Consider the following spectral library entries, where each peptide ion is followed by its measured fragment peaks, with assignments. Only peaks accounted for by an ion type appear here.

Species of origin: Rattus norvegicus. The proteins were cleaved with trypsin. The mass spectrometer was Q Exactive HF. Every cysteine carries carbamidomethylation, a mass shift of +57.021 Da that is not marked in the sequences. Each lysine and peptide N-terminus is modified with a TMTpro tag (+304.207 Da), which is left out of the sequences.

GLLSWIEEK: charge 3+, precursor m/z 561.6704
159.0915 | 91 <immonium W>
215.1388 | 5 <IE-CO internal>
226.1633 | 2 <y1++>
243.1337 | 4 <IE internal>
246.1234 | 4 <SW-CO internal>
256.1078 | 3 <SW-H2O internal>
274.1185 | 6 <SW internal>
305.2142 | 11 <intact tag>
362.2356 | 8 <b1>
447.3245 | 7 <a2>
451.3195 | 49 <y1>
475.3195 | 34 <b2>
580.3621 | 42 <y2>
588.4035 | 49 <b3>
647.4412 | 8 <a4>
657.4250 | 62 <b4-H2O>
675.4355 | 100 <b4>
691.3940 | 18 <y3-H2O>
709.4047 | 67 <y3>
804.4750 | 1 <y4-H2O>
822.4885 | 13 <y4>
833.5198 | 23 <a5>
843.5037 | 25 <b5-H2O>
861.5144 | 32 <b5>
974.5991 | 3 <b6>
Estimated confidence: 99%

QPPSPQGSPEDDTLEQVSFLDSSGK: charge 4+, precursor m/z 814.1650
120.0807 | 21 <immonium F>
207.1127 | 6 <SF-CO internal>
226.1185 | 11 <PQ internal>
227.1026 | 3 <PE internal>
235.1076 | 4 <SF internal>
240.0978 | 4 <EQ-H2O internal>
258.1083 | 4 <EQ internal>
305.2144 | 6 <intact tag>
342.1296 | 5 <PED internal>
370.1720 | 6 <SPQG internal>
405.2780 | 7 <a1>
433.2729 | 100 <b1>
451.3199 | 15 <y1>
457.1565 | 10 <PEDD internal>
507.2565 | 6 <PPSPQ internal>
508.3414 | 45 <y2>
530.3261 | 6 <b2>
558.2040 | 5 <PEDDT internal>
564.2791 | 3 <PPSPQG internal>
595.3737 | 27 <y3>
664.3951 | 3 <y4-H2O>
671.2889 | 5 <PEDDTL internal>
682.4056 | 32 <y4>
686.4163 | 7 <a4>
696.4009 | 11 <b4-H2O>
714.4109 | 71 <b4>
779.4221 | 6 <y5-H2O>
797.4331 | 51 <y5>
910.5168 | 19 <y6>
939.5222 | 10 <b6>
996.5443 | 10 <b7>
1057.5861 | 9 <y7>
1065.5634 | 8 <b8-H2O>
1083.5754 | 20 <b8>
1126.6089 | 3 <y8-H2O>
1144.6173 | 17 <y8>
1243.6855 | 4 <y9>
1622.7623 | 9 <b13-H2O>
1640.7711 | 4 <b13>
Estimated confidence: 99%

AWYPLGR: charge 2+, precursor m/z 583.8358
112.0868 | 3 <immonium R-NH3>
136.0757 | 7 <immonium Y>
158.0923 | 5 <y1-NH3>
159.0916 | 3 <immonium W>
175.1188 | 21 <y1>
215.1139 | 4 <y2-NH3>
232.1403 | 4 <y2>
268.1653 | 3 <PLG internal>
328.1980 | 2 <y3-NH3>
348.2564 | 4 <a1>
376.2514 | 13 <b1>
425.2505 | 19 <y4-NH3>
442.2767 | 18 <y4>
534.3353 | 3 <a2>
562.3306 | 21 <b2>
588.3132 | 6 <y5-NH3>
605.3403 | 8 <y5>
697.3991 | 7 <a3>
725.3939 | 36 <b3>
791.4191 | 12 <y6>
1166.6633 | 100 <precursor>
Estimated confidence: 99%